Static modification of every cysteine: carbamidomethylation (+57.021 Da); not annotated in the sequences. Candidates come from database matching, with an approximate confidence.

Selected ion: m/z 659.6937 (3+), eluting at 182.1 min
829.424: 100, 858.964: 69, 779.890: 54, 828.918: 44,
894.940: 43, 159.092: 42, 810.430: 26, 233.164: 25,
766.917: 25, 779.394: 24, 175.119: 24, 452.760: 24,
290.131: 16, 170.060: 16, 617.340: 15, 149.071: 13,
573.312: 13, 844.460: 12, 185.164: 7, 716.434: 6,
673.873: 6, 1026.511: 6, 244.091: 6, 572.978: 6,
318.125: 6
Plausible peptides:
  LFPSWLTLDERPHIPR [likely]
  LFPSWLTLDERPHLPR [unlikely]
Precursor neutral mass: 1976.059 Da
Explained peaks, assuming the first:
- 159.09: imm(W)
- 175.12: y(1)
- 233.16: a(2)
- 452.76: y(7)²⁺
- 572.98: y(14)³⁺
- 617.34: y(10)²⁺
- 673.87: y(11)²⁺
- 766.92: y(12)²⁺
- 810.43: y(13)²⁺
- 844.46: b(14)-H2O²⁺
- 858.96: y(14)²⁺

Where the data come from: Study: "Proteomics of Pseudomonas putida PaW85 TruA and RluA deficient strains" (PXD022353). The sample under study is from Pseudomonas putida KT2440. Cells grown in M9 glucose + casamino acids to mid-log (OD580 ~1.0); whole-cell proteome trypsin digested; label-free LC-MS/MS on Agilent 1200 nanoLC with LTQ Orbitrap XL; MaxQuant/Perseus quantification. Sample conditions: strain: PaW85 (KT2440 isogenic); material: whole cells; genotype: wild type; medium: M9 glucose + casamino acids; time: mid-log phase. The proteins underwent trypsin digestion. The measurements were made on LTQ Orbitrap XL.